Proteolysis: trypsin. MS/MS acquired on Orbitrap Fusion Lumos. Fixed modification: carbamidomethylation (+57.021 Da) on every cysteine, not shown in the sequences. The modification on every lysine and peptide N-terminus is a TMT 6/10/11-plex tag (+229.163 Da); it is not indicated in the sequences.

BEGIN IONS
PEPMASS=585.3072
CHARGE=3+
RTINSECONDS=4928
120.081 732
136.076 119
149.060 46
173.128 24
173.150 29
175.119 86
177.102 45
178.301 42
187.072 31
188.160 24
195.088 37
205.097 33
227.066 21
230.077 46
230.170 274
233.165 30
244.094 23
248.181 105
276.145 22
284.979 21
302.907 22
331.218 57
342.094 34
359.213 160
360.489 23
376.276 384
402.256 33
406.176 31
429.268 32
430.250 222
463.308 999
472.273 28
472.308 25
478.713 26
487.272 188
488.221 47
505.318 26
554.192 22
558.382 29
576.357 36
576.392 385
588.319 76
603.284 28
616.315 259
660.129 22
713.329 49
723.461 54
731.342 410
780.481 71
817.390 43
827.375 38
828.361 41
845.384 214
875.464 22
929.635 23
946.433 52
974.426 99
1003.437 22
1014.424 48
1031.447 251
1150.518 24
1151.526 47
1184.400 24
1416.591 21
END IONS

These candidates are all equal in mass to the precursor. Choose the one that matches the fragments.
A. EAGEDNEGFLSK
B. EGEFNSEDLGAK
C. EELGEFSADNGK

A
Matched b and y ions: 13 for A, 2 for B and 2 for C.

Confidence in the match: secure
Assignments: {"120.08": "immonium F", "177.10": "int(GF-CO)", "187.07": "int(GE)", "205.10": "int(GF)", "230.08": "int(DN)", "230.17": "intact tag", "244.09": "int(NE)", "331.22": "a1", "359.21": "b1", "376.28": "y1", "402.26": "a2", "430.25": "b2", "463.31": "y2", "487.27": "b3", "558.38": "y3-H2O", "576.39": "y3", "588.32": "a4", "616.32": "b4", "713.33": "b5-H2O", "723.46": "y4", "731.34": "b5", "780.48": "y5", "817.39": "a6", "827.38": "b6-H2O", "828.36": "b6-NH3", "845.38": "b6", "946.43": "a7", "974.43": "b7", "1014.42": "b8-NH3", "1031.45": "b8"}